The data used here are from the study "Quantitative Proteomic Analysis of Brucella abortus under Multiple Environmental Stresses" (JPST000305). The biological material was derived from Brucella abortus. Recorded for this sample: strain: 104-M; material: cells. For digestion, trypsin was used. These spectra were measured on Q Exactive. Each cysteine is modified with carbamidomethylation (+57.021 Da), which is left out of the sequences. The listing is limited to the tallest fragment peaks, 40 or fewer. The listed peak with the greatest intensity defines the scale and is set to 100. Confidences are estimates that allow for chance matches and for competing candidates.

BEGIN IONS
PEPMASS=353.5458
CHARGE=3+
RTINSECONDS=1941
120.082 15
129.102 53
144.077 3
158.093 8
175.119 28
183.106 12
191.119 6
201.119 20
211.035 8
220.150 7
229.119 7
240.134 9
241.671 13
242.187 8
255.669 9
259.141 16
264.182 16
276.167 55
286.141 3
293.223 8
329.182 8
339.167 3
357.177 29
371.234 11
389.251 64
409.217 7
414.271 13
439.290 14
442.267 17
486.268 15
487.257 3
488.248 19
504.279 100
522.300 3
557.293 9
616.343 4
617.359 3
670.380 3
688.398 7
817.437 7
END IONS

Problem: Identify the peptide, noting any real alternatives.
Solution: LKEAIDLTR [confident, 98%]

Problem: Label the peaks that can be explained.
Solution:
175.119	y1 +R
276.167	y2 +T
389.251	y3 +L
504.279	y4 +D
617.359	y5 +I
688.398	y6 +A
817.437	y7 +E
409.217	y7++
242.187	b2 +LK
371.234	b3 +E
442.267	b4 +A
670.380	b6 +ID
158.093	y1-NH3
259.141	y2-NH3
486.268	y4-H2O
487.257	y4-NH3
414.271	a4
229.119	internal ID
329.182	internal KEA

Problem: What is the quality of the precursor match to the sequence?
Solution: With a calculated m/z of 353.5450, the error comes to +2.3 ppm.

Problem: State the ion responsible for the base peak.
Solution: You are looking at y4 at m/z 504.279, which corresponds to the last 4 residues (DLTR), charge 1+.